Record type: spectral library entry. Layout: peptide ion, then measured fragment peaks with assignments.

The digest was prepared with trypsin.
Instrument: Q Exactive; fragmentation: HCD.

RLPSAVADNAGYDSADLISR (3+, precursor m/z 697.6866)
119.049/449 | 129.102/553 | 136.076/8003 "Imm-Y" | 157.109/354 "y1-H2O" | 158.093/539 "y1-NH3" | 175.119/1279 "y1" |
178.053/560 | 185.056/395 | 185.165/491 | 186.087/668 "internal-NA" | 187.071/715 "internal-AD" | 193.097/1835 "internal-GY-CO" |
221.092/572 "internal-GY" | 230.077/1273 "internal-DN" | 256.092/520 | 262.151/2590 "y2" | 270.193/1014 "b2" | 279.097/782 "internal-YD" |
283.105/524 | 286.139/362 "internal-VAD" | 301.115/1512 "internal-ADN" | 312.695/867 "b6²⁺" | 336.119/479 "internal-GYD" | 348.214/701 "b7²⁺" |
375.235/1808 "y3" | 389.131/379 "internal-DSAD" | 405.727/591 "b8²⁺" | 462.747/1089 "b9²⁺" | 488.320/4055 "y4" | 497.318/602 "a5" |
498.266/4141 "b10²⁺" | 518.266/687 "b11-NH3²⁺" | 525.315/4553 "b5" | 526.776/572 "b11²⁺" | 596.390/1587 "a6" | 603.346/3254 "y5" |
624.384/6714 "b6" | 657.312/428 "b13-NH3²⁺" | 667.423/798 "a7" | 674.384/2727 "y6" | 692.012/399 "parent-NH3³⁺" | 695.420/2661 "b7" |
743.399/371 "y7-H2O" | 761.416/6821 "y7" | 810.448/6094 "b8" | 858.438/1055 "y8-H2O" | 859.422/610 "y8-NH3" | 876.442/10000 "y8" |
907.456/361 "b9-NH3" | 924.491/3918 "b9" | 967.533/1499 "a10" | 968.524/652 | 995.525/1682 "b10" | 1021.499/390 "y9-H2O" |
1024.542/553 | 1035.520/1899 "b11-NH3" | 1039.505/3367 "y9" | 1052.549/5093 "b11" | 1054.538/649 | 1078.514/739 "y10-H2O" |
1079.504/693 "y10-NH3" | 1096.527/9512 "y10" | 1167.565/1525 "y11" | 1281.591/547
Conf.: 99%

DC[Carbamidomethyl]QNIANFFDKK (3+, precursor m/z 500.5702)
101.071/2448 "Imm-Q" | 110.071/1647 | 120.081/10000 "Imm-F" | 129.102/7080 "y1-H2O" | 133.061/4761 | 143.118/4031 |
147.112/3799 "y1" | 163.112/4167 | 171.113/1652 | 178.053/2510 | 181.644/1517 | 210.025/2725 |
224.139/1530 | 226.086/1866 | 230.077/4194 | 234.124/2111 | 243.109/1506 | 275.208/4912 "y2" |
276.065/2053 "b2" | 324.199/1968 | 382.199/1797 | 390.235/2432 "y3" | 423.448/1794 | 429.190/2159 |
518.167/4395 "b4" | 537.302/2094 "y4" | 575.175/1593 | 631.252/2330 "b5" | 673.311/3035 | 798.404/2871 "y6" |
799.429/1793 | 843.516/3848 | 851.480/1549 | 869.446/1993 "y7"
Conf.: 99%

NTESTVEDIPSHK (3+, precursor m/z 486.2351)
102.055/1674 "Imm-E" | 110.072/1979 "Imm-H" | 126.055/309 | 129.066/723 | 129.103/508 "y1-H2O" | 130.086/316 "y1-NH3" |
143.082/1237 | 147.113/539 "y1" | 171.077/1567 "internal-ST-H2O" | 173.129/1172 "internal-TV-CO" | 181.061/392 | 188.102/1638 "a2" |
189.087/569 "internal-ST" | 198.088/311 "b2-H2O" | 199.072/764 "b2-NH3" | 201.123/975 "internal-TV" | 203.102/479 "internal-TE-CO" | 216.098/1776 "b2" |
216.932/390 | 225.099/483 "internal-SH" | 225.628/441 "y4-H2O²⁺" | 227.066/530 "internal-ED-H2O" | 229.119/511 "internal-VE" | 231.098/439 "internal-TE" |
234.632/1050 "y4²⁺" | 244.983/380 | 245.077/617 "internal-ED" | 266.161/1002 "y2-H2O" | 267.062/399 | 270.146/365 |
278.969/329 | 282.108/395 | 284.173/1746 "y2" | 286.129/360 | 300.119/1024 | 304.141/712 "internal-PSH-H2O" |
322.150/721 "internal-PSH" | 327.130/413 "b3-H2O" | 340.162/743 | 344.147/438 "internal-VED" | 345.142/348 "b3" | 353.189/377 "y3-H2O" |
371.204/1353 "y3" | 381.185/354 | 399.189/628 | 411.155/316 | 432.235/389 | 450.247/1514 "y4-H2O" |
468.257/10000 "y4" | 497.196/1003 | 498.186/436 | 515.212/961 "b5-H2O" | 581.339/1740 "y5" | 596.261/453 |
597.249/383 | 613.367/1147 | 614.280/719 "b6-H2O" | 615.265/472 "b6-NH3" | 696.369/2120 "y6" | 773.398/903 |
807.406/966 "y7-H2O" | 825.409/3115 "y7" | 924.479/806 "y8" | 1025.501/390
Conf.: 99%